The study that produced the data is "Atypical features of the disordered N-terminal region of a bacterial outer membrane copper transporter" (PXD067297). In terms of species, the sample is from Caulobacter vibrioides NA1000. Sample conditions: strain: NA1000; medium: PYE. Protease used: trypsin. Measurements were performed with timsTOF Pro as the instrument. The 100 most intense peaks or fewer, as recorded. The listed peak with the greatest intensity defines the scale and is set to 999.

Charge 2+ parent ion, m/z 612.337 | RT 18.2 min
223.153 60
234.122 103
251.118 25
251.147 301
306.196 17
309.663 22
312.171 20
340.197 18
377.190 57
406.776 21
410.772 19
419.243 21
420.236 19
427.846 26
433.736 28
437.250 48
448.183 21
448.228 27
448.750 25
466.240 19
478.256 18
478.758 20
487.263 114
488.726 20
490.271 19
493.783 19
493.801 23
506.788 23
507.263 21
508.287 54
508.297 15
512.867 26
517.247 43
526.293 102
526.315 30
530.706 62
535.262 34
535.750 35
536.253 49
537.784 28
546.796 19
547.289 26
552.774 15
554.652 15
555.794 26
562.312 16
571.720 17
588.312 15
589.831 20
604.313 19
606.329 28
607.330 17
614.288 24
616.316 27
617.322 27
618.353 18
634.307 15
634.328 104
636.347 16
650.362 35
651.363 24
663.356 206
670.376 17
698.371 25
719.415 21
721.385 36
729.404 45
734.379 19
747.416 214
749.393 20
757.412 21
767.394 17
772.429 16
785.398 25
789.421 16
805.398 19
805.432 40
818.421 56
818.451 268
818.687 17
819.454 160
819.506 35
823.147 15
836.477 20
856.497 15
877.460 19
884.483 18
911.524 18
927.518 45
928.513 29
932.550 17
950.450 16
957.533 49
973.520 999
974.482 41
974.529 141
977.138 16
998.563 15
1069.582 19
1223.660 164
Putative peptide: LHPAAAHSVLAH
Estimated confidence: 99%
Elemental formula: C55H86N18O14 | Calculated monoisotopic mass: 1222.6571 Da | Explained intensity: 52% | Protein: Hydroxyacylglutathione hydrolase (CCNA_00971, A0A0H3C530) | Protein's organism: Caulobacter vibrioides | Observed mass: 1222.659 Da | Peptide ends: one end was not made by the enzyme
Fragment assignments: y10 973.52, b2 251.15, y6 663.36, prec 1223.66, y10+i 974.53, y10^2 487.26, y5 526.29, a2 223.15, internal HPAA 377.19, y5-H2O 508.29, internal HSVL 437.25, y8 805.43, internal PAAAHS 535.26, b9-H2O^2 433.74, internal PAAAH 448.23, y11^2 555.79, b7 698.37, b8 785.40, a8 757.41, b4 419.24, y10-H2O^2+i 478.76, b5 490.27, y7 734.38, y11-H2O^2 546.80, b9 884.48, y3 340.20, y10-H2O^2 478.26, a7 670.38, b8-H2O 767.39